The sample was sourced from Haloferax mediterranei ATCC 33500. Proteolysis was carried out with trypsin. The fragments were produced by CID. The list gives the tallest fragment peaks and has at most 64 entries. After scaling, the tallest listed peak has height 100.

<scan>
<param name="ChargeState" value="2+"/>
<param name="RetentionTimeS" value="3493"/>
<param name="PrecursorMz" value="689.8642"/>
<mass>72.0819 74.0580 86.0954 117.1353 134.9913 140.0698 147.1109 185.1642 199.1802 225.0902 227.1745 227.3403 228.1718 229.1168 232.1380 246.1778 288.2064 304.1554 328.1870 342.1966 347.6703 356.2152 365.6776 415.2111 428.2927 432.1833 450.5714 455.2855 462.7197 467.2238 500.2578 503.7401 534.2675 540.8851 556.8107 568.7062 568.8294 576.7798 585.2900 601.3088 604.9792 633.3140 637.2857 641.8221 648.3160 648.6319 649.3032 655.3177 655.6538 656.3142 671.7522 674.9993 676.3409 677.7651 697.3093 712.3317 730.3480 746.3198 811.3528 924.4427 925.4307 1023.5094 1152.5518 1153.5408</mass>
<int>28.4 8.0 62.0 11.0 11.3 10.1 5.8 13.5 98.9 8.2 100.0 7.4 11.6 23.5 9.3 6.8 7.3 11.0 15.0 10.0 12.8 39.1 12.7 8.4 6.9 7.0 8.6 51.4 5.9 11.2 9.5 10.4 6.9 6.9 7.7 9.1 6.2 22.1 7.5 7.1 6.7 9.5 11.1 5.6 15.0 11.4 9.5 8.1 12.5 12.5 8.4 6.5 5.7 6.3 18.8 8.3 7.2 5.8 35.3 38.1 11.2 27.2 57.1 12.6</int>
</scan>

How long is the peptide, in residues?
It has 11 residues.

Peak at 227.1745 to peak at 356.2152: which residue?
Gap: 129.0407 | Match: glutamate (E) | Residue mass: 129.0426

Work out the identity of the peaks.
y(3) +YER (467.22) | y(5) +ET (697.31) | y(6) +N (811.35) | y(7) +I (924.44) | y(7)^2+ (462.72) | y(8) +V (1023.51) | y(9) +E (1152.55) | y(9)^2+ (576.78) | y(10)^2+ +I (633.31) | b(2) +LI (227.17) | b(3) +E (356.22) | b(4) +V (455.29) | y(8)-NH3^2+ (503.74) | a(2) (199.18) | int(EV) (229.12) | imm. V (72.08) | imm. L/I (86.10)

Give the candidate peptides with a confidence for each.
* LIEVINETYER, 99%

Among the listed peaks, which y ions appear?
y3, y5, y6, y7, y8, y9 and y10.

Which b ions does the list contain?
b2, b3 and b4.